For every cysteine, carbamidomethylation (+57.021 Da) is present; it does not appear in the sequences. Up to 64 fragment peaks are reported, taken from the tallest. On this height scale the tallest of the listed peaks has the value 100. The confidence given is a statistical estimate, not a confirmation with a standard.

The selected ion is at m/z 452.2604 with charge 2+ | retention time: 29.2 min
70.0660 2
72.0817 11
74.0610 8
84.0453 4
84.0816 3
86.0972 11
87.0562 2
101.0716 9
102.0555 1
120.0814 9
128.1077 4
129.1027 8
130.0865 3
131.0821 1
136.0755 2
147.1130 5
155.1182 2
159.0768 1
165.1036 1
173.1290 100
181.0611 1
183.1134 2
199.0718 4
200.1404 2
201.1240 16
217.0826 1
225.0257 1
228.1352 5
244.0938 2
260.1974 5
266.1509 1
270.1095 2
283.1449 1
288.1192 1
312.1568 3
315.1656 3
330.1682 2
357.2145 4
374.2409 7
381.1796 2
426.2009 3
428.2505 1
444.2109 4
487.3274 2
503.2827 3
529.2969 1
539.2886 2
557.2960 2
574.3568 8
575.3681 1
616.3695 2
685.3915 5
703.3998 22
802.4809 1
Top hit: TVESLNLK (prob. 0.99)
Molecular formula: C39H70N10O14
Calculated monoisotopic mass: 902.5073 Da
Precursor mass error: -1.2 ppm
Intensity explained: 81%
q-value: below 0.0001
Measured neutral mass: 902.506 Da
Residues whose order the peaks leave open: T1-V2
Fragment annotation: 147.1130 y1; 260.1974 y2; 374.2409 y3; 487.3274 y4; 574.3568 y5; 703.3998 y6; 201.1240 b2; 330.1682 b3; 129.1027 y1-H2O; 130.0865 y1-NH3; 357.2145 y3-NH3; 685.3915 y6-H2O; 183.1134 b2-H2O; 312.1568 b3-H2O; 74.0610 a1; 173.1290 a2; 199.0718 internal ES-H2O; 200.1404 internal LN-CO; 217.0826 internal ES; 228.1352 internal LN; 315.1656 internal SLN; 428.2505 internal SLNL; 444.2109 internal ESLN; 72.0817 imm V; 84.0453 imm E-H2O; 84.0816 imm K-NH3; 86.0972 imm L/I; 87.0562 imm N; 102.0555 imm E

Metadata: The sample is from Fusarium graminearum. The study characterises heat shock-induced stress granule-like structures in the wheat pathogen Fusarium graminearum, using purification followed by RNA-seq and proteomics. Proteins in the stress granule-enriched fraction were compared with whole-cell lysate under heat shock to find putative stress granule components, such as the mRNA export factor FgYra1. Sample details: extract: stress granule-enriched fraction. Proteins were proteolysed with trypsin. Tandem mass spectra were obtained on Q Exactive.